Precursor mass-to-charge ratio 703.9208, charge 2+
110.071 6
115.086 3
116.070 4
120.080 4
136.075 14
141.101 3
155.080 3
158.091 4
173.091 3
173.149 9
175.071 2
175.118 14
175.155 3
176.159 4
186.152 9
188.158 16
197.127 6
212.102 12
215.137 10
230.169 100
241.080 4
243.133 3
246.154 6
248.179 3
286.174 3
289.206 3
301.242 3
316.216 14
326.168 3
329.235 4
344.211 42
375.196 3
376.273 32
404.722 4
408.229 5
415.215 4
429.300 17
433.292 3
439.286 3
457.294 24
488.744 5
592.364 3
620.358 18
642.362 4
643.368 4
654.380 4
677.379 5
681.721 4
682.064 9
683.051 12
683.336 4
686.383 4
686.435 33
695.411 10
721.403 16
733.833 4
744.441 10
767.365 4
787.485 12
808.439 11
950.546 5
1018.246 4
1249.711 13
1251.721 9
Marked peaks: 376.273 y1 +K[+229.1629]; 686.435 y4 +PNV; 787.485 y5 +T; 950.546 y6 +Y; 344.211 b1 +[+229.1629]-N; 457.294 b2 +L; 620.358 b3 +Y; 721.403 b4 +T; 439.286 b2-H2O; 316.216 a1; 429.300 a2; 592.364 a3; 695.411 p-NH3^2; 136.075 imm(Y); 230.169 cleaved tag
Interpretation: [+229.1629]-NLYTPNVK[+229.1629] (very high)
Modifications: a TMT 6/10/11-plex tag on the N-terminus and a TMT 6/10/11-plex tag on K8; Chemical formula: C59[13C]8H109N13[15N]2O17; Calculated mass: 1405.8335 Da; Mass error: -4.6 ppm; Explained intensity: 56%; Bonds covered: 5 of 7; Order not fixed by the main ion series: P5-V7

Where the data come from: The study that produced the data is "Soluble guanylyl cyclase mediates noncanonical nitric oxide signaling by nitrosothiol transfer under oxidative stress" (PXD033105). Species listed for the study: Mus musculus and Rattus norvegicus. Digest: trypsin. The instrument was Q Exactive HF.